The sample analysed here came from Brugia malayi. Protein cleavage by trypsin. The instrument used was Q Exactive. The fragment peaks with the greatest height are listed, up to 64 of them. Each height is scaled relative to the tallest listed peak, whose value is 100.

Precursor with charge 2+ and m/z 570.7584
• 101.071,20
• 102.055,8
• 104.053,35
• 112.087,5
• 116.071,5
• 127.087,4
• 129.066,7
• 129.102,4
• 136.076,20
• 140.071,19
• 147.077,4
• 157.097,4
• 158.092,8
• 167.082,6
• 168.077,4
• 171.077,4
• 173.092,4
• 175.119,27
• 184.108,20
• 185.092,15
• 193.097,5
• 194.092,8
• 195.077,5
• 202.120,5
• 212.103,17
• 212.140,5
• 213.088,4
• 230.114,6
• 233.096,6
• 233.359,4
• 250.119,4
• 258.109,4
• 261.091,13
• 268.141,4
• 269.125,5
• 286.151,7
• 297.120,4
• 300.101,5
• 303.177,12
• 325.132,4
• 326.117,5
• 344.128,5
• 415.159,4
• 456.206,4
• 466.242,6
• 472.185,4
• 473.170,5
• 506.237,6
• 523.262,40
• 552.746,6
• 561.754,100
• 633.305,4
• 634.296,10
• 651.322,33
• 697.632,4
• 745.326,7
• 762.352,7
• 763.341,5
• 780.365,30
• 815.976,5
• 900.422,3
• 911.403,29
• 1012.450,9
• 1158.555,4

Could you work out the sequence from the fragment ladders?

Precursor m/z 570.7584, charge 2+, neutral mass 1139.502 Da.

We read the y series from the C-terminus, starting from water plus a proton (19.018):
y1 175.119: +156.101 = R
y2 303.177: +128.058 = Q
y3 466.242: +163.065 = Y
y4 523.262: +57.020 = G
y5 651.322: +128.060 = Q
y6 780.365: +129.043 = E
y7 911.403: +131.038 = M
y8 1012.450: +101.047 = T
Gap from the last y ion to MH+: 128.06 = Q

The spectrum is assigned to QTMEQGYQR, calculated mass 1139.503 Da.

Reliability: 99%
Peak identities: 101.071 (a1) | 102.055 (immonium E) | 104.053 (immonium M) | 112.087 (immonium R-NH3) | 136.076 (immonium Y) | 158.092 (y1-NH3) | 175.119 (y1) | 202.120 (a2) | 212.103 (b2-H2O) | 213.088 (b2-NH3) | 230.114 (b2) | 233.096 (int(TM)) | 258.109 (int(EQ)) | 261.091 (int(ME)) | 286.151 (y2-NH3) | 303.177 (y2) | 344.128 (b3-NH3) | 456.206 (y7++) | 466.242 (y3) | 472.185 (b4-H2O) | 473.170 (b4-NH3) | 506.237 (y4-NH3) | 523.262 (y4) | 561.754 (parent-H2O++) | 634.296 (y5-NH3) | 651.322 (y5) | 762.352 (y6-H2O) | 763.341 (y6-NH3) | 780.365 (y6) | 911.403 (y7) | 1012.450 (y8)